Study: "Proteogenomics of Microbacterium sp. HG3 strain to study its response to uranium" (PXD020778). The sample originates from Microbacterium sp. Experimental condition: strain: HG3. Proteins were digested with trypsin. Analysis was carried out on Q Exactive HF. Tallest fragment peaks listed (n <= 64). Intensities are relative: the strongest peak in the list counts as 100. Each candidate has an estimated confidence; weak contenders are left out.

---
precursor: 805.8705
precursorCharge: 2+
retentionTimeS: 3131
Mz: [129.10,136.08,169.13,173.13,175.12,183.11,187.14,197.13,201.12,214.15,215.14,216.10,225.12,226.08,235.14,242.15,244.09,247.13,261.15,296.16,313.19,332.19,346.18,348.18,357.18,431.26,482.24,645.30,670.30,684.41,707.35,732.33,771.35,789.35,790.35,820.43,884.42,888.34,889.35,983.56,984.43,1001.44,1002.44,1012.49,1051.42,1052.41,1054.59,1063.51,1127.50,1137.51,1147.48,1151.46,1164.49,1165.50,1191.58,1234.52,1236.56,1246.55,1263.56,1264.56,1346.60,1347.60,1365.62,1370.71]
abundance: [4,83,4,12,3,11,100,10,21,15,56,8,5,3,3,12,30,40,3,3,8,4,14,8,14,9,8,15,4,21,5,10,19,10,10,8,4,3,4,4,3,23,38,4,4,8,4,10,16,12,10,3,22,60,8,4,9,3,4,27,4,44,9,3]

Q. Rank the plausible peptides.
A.
  LSSGHYSGPDYVTID, probability 0.99

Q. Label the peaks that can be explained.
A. Y immonium at 136.08, a2 at 173.13, b2-H2O at 183.11, b2 at 201.12, y2 at 247.13, y3 at 348.18, b5 at 482.24, b6 at 645.30, b7 at 732.33, b8-H2O at 771.35, b8 at 789.35, b10 at 1001.44, b11 at 1164.49, b12 at 1263.56, b13-H2O at 1346.60
Further peaks fit a co-eluting peptide: QIAMNAGLEPGVVANK/2 at m/z 806.43, with b2 at 242.15, y2 at 261.15, b3 at 313.19, y3 at 332.19, y4 at 431.26, y7 at 684.41, y11 at 1054.59, y14 at 1370.71